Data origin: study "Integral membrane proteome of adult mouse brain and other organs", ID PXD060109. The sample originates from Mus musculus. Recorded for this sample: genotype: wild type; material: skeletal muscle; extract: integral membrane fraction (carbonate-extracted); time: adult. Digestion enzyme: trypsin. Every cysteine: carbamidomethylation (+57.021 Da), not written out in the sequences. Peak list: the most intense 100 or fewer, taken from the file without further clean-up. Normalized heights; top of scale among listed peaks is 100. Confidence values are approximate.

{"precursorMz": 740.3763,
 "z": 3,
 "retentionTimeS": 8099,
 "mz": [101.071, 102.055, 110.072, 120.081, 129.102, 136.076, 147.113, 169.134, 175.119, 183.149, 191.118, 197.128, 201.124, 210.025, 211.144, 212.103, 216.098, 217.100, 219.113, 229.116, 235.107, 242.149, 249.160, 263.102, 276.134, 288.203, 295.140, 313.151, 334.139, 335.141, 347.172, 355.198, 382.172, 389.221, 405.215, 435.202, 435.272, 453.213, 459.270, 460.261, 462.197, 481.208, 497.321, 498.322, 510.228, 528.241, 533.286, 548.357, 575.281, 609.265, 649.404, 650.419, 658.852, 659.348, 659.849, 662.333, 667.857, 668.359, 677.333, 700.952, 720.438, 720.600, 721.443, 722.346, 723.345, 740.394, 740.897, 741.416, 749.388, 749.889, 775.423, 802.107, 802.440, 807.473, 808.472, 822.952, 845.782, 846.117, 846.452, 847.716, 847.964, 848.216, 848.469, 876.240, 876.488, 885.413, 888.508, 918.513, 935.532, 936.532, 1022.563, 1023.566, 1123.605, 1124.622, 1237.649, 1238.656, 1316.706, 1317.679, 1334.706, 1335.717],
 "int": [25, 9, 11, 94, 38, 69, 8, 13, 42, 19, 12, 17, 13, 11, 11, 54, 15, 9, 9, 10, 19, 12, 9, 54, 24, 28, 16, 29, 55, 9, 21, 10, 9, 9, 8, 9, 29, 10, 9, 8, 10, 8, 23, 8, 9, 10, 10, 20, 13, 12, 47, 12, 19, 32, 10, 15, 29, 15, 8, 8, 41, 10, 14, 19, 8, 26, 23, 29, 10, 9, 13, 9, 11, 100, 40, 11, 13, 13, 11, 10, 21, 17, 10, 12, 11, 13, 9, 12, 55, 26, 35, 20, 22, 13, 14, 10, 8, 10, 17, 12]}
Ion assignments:
175.119  y1 +R
288.203  y2 +L
435.272  y3 +F
548.357  y4 +L
649.404  y5 +T
720.438  y6 +A
807.473  y7 +S
935.532  y8 +Q
1022.563  y9 +S
1123.605  y10 +T
1237.649  y11 +N
1334.706  y12 +P
667.857  y12 2+
749.388  y13 2+ +Y
263.102  b2 +FD
334.139  b3 +A
481.208  b4 +F
609.265  b5 +Q
722.346  b6 +L
885.413  b7 +Y
1316.706  y12-H2O
1317.679  y12-NH3
658.852  y12-H2O 2+
659.348  y12-NH3 2+
235.107  a2
453.213  a4
191.118  internal AF-CO
212.103  internal PN
216.098  internal NT
219.113  internal AF
242.149  internal QL
276.134  internal FQ
295.140  internal PNT-H2O
313.151  internal PNT
347.172  internal AFQ
389.221  internal FQL
405.215  internal QLY
462.197  internal DAFQ
528.241  internal PNTSQ
101.071  Imm-Q
120.081  Imm-F
136.076  Imm-Y
335.141  b3 iso1
659.849  y12-NH3 2+ iso1
668.359  y12 2+ iso1
721.443  y6 iso1
723.345  b6 iso1
749.889  y13 2+ iso1
808.472  y7 iso1
936.532  y8 iso1
1023.566  y9 iso1
1238.656  y11 iso1
1335.717  y12 iso1
What it could be:
1. FDAFQLYPNTSQSATLFLR (very strong)
Calculated mass: 2218.1059 Da
Error: +0.5 ppm
Matched intensity: 69%
Cleavages seen: 17 of 18
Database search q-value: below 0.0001
Residues the ladder does not order: F1-D2